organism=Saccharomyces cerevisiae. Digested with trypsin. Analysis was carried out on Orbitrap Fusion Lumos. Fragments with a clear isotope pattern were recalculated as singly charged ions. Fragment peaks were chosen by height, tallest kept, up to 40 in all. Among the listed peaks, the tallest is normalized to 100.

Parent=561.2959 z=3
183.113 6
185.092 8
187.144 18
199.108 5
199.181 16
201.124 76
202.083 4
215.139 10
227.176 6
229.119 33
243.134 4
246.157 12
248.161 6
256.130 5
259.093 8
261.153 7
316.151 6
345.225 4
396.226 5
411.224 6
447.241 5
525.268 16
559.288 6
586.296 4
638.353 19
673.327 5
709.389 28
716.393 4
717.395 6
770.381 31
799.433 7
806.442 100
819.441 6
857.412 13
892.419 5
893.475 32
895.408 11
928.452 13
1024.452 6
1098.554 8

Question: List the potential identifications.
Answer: LLEEVGLASPSSTHNK
Estimated probability: 0.99

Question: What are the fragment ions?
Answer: a2 (199.181), b2 (227.176), y2 (261.153), y5 (586.296), y6 (673.327), y7 (770.381), y8 (857.412), y9 (928.452), y11 (1098.554)

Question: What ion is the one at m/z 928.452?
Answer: m/z 928.452 corresponds to y9, i.e. the last 9 residues (ASPSSTHNK), charge 1+.

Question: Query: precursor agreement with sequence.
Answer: The error is -1.4 ppm, given a calculated m/z of 561.2967.